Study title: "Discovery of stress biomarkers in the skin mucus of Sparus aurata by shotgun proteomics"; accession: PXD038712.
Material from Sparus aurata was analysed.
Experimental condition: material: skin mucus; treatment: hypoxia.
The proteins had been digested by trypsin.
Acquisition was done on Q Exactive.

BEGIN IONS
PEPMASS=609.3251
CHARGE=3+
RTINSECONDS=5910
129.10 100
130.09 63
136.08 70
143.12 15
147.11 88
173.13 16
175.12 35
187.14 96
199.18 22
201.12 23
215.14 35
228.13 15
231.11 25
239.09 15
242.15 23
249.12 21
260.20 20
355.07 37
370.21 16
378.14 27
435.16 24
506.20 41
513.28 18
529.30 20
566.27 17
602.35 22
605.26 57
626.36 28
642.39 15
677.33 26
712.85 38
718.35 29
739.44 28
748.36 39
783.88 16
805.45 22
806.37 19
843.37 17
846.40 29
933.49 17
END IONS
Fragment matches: {"y1+ +K": 147.11, "y2+ +L": 260.20, "y6+": 602.35, "y7++ +H": 370.21, "b3+ +[Gln->pyro-Glu]-QEH": 378.14, "b4+ +G": 435.16, "b5+ +A": 506.20, "b6+ +V": 605.26, "b7+ +L": 718.35, "b8+ +Q": 846.40, "b12++": 677.33, "b13++ +A": 712.85, "b14++ +A": 748.36, "b15++ +A": 783.88, "y1-H2O+": 129.10, "y1-NH3+": 130.09, "int. GAV": 228.13, "int. LQ": 242.15}
Proposed peptides: {"[Gln->pyro-Glu]-QEHGAVLQLQHEAAALK": "firm"}
Modifications: cyclisation to pyroglutamate on the N-terminus; Chemical formula: C80H128N24O25; Calculated monoisotopic mass: 1824.9482 Da; Precursor error: +2.9 ppm; Intensity explained: 53%; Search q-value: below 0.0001